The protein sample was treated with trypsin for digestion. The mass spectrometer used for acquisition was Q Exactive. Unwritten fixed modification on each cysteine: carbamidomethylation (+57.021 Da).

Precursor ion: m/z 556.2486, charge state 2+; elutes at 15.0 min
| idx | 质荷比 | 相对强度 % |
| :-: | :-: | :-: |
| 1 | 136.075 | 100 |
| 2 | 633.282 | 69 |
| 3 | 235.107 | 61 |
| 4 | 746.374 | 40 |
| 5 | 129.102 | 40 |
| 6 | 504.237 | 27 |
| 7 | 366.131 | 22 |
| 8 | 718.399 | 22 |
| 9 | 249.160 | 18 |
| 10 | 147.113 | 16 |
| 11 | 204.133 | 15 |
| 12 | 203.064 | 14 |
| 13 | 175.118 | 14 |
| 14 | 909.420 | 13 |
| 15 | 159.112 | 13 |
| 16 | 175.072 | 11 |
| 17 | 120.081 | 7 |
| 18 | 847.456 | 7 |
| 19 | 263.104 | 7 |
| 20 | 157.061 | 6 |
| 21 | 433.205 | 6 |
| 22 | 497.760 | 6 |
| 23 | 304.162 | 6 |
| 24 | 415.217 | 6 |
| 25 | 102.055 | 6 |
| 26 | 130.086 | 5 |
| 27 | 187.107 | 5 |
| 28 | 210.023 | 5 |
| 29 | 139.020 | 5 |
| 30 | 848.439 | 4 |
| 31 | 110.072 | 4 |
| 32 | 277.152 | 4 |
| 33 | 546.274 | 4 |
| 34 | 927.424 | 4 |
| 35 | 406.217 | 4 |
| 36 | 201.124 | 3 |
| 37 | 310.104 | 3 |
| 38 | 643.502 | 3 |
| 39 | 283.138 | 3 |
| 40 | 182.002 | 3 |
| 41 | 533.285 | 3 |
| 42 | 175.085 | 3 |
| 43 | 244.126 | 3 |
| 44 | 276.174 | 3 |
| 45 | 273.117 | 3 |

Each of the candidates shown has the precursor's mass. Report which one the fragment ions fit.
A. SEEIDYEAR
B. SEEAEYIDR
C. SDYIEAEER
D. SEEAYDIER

C

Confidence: 99%
Fragment annotation:
m/z 102.055: immonium E
m/z 136.075: immonium Y
m/z 175.072: a2
m/z 175.118: y1
m/z 203.064: b2
m/z 249.160: int. YI-CO
m/z 277.152: int. YI
m/z 304.162: y2
m/z 366.131: b3
m/z 433.205: y3
m/z 504.237: y4
m/z 633.282: y5
m/z 746.374: y6
m/z 909.420: y7